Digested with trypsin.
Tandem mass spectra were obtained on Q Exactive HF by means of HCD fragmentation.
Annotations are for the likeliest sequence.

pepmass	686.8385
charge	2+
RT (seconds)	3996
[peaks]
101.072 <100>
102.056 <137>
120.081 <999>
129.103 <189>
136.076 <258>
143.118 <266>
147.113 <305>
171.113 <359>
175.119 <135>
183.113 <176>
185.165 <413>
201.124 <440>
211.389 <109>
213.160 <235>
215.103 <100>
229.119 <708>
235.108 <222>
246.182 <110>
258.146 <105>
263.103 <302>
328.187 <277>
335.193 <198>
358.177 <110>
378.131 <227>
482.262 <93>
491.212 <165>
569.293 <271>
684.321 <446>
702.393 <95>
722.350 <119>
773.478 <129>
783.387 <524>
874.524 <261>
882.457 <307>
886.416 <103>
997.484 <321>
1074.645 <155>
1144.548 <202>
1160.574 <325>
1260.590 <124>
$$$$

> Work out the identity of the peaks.
y1 147.113
y3 335.193
y4 482.262
y5 569.293
y6 684.321
y7 783.387
y8 882.457
y9 997.484
y10 1144.548
b2 229.119
b4 491.212
y1-H2O 129.103
b3-H2O 358.177
a2 201.124
int(DV) 215.103
int(SF) 235.108
int(DF) 263.103
int(DFD) 378.131
imm F 120.081

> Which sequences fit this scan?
{"LDFDVVDSFSTK": "confident, 99%"}

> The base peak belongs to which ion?
m/z 120.081 is labelled imm F, which refers to the immonium ion of phenylalanine.

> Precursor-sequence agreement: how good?
The m/z calculates to 686.8352, so the error is +4.8 ppm.

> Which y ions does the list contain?
y1, y3, y4, y5, y6, y7, y8, y9 and y10.

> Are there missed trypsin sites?
Missed sites: 0.